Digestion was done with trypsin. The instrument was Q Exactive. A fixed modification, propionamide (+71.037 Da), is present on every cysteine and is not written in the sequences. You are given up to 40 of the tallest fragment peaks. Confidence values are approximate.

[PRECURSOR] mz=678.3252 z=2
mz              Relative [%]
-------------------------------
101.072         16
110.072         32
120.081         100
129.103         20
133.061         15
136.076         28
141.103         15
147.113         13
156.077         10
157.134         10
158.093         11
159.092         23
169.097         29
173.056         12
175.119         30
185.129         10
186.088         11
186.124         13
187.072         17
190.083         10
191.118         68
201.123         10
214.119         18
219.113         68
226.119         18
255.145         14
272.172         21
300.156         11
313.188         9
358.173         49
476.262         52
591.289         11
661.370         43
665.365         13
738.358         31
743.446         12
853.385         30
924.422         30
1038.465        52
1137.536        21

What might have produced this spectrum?
AFVNADFDGFPR [0.99]

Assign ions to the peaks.
120.08 (imm F), 158.09 (y1-NH3+), 173.06 (internal DG), 175.12 (y1+), 186.09 (internal NA), 186.12 (internal VN-CO), 187.07 (internal AD), 191.12 (a2+), 214.12 (internal VN), 219.11 (b2+), 255.15 (y2-NH3+), 272.17 (y2+), 476.26 (y4+), 591.29 (y5+), 738.36 (y6+), 853.39 (y7+), 924.42 (y8+), 1038.47 (y9+), 1137.54 (y10+)